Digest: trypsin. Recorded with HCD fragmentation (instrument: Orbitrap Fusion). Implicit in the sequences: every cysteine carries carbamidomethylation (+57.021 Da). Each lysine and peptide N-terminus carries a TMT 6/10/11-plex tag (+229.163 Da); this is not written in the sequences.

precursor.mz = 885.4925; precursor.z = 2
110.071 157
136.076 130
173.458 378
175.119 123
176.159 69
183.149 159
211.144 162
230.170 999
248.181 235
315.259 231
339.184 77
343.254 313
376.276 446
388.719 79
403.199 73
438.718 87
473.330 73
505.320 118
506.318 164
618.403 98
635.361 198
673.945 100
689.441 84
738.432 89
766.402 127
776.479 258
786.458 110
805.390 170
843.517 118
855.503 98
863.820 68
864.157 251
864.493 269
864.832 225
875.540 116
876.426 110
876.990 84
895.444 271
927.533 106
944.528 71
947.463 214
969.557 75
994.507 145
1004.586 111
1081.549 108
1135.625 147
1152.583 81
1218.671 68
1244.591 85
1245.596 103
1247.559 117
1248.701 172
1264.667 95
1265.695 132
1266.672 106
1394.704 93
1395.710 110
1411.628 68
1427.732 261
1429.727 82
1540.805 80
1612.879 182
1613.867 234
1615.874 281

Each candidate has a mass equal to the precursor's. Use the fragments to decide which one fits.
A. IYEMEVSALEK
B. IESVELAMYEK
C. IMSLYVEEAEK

A fits best. Compare the matched b and y ions: 19 for A, 5 for B and 5 for C.

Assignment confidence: 99%
Fragment assignments: Y immonium (136.08); tag ion (230.17); a1 (315.26); b1 (343.25); y1 (376.28); y2 (505.32); b2 (506.32); y3 (618.40); b3 (635.36); y4 (689.44); b4 (766.40); y5 (776.48); y6 (875.54); b5 (895.44); b6 (994.51); y7 (1004.59); b7 (1081.55); y8 (1135.63); b8 (1152.58); y9 (1264.67); b10 (1394.70); b10 13C (1395.71); y10 (1427.73)